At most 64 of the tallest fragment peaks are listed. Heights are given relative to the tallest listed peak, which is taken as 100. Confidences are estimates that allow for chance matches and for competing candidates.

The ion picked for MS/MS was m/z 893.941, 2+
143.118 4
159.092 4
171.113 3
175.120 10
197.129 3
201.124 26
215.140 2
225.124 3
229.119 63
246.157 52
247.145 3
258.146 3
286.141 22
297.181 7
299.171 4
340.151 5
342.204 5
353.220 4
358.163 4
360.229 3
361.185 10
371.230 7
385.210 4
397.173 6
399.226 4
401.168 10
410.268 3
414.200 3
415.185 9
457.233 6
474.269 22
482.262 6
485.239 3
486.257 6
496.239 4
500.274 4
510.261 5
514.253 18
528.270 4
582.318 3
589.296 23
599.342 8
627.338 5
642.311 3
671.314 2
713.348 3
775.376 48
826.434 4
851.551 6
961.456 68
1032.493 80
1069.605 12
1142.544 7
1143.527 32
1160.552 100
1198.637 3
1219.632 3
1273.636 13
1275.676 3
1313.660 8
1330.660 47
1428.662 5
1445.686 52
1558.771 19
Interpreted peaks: {"y1": 175.120, "y2": 246.157, "y3": 361.185, "y4": 474.269, "y5": 589.296, "y6": 775.376, "y7": 961.456, "y8": 1032.493, "y9": 1160.552, "y10": 1273.636, "y11": 1330.660, "y12": 1445.686, "y13": 1558.771, "b2": 229.119, "b3": 342.204, "b4": 457.233, "b5": 514.253, "b6": 627.338, "b8": 826.434, "y9-H2O": 1142.544, "y9-NH3": 1143.527, "y12-NH3": 1428.662, "b5-H2O": 496.239, "a2": 201.124, "a5": 486.257, "a6": 599.342, "int. GI-CO": 143.118, "int. GI": 171.113, "int. IDG": 286.141, "int. GIQ": 299.171, "int. EID-H2O": 340.151, "int. EID": 358.163, "int. IDGI": 399.226, "int. DGIQ": 414.200, "int. EIDG": 415.185, "imm(W)": 159.092}
Leading candidate: VEIDGIQAWWDLDAR
Confidence: 99%
Modifications: none
Explained intensity: 86%
Bond coverage: 13 of 14
Source protein: Isoleucine--tRNA ligase (ileS, A0A7H8U9I7)
Residues: 500-514
Observed mass: 1785.867 Da
Residues whose order the peaks leave open: V1-E2

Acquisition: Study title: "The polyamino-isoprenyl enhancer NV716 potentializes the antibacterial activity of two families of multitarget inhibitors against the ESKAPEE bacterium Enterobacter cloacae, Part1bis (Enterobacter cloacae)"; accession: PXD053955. The sample was obtained from Enterobacter cloacae. Conditions of this sample: strain: ATCC 23355; material: cell lysate; extract: streptavidin enrichment of click-labelled proteins. Proteolysis was carried out with trypsin. Run on Q Exactive Plus. Fragment peaks have been charge-reduced to 1+ wherever their charge could be determined.